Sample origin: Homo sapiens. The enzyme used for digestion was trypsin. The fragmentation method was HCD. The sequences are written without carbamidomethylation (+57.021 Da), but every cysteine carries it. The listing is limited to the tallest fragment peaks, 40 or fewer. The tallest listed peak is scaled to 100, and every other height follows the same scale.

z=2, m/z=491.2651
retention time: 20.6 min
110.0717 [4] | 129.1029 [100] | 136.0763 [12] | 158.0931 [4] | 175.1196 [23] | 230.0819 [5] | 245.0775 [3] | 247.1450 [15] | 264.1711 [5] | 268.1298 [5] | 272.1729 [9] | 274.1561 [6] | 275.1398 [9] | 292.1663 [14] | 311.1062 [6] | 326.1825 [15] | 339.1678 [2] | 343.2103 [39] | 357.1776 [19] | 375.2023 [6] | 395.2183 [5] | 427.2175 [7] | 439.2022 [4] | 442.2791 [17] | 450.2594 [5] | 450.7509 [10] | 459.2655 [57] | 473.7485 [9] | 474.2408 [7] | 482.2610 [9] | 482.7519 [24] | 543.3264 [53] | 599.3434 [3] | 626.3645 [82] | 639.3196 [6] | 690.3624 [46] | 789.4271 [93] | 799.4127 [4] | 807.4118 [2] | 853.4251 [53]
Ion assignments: 175.1196 y(1); 343.2103 y(3); 442.2791 y(4); 543.3264 y(5); 690.3624 y(6); 853.4251 y(7); 427.2175 y(7) 2+; 292.1663 b(2); 439.2022 b(3); 639.3196 b(5); 807.4118 b(7); 158.0931 y(1)-NH3; 326.1825 y(3)-NH3; 626.3645 y(6)-CH4SO; 789.4271 y(7)-CH4SO; 395.2183 y(7)-CH4SO 2+; 274.1561 b(2)-H2O; 275.1398 b(2)-NH3; 375.2023 b(3)-CH4SO; 264.1711 a(2); 459.2655 prec-CH4SO 2+; 482.2610 prec-H2O 2+; 482.7519 prec-NH3 2+; 311.1062 int YM[+15.9949]; 136.0763 imm Y
Suggested sequence: KYM[+15.9949]TVPAR (prob. 99%)
Elemental formula: C43H72N12O12S | Calculated mass: 980.5113 Da | Mass error: +4.4 ppm | Order not fixed by the main ion series: P6-A7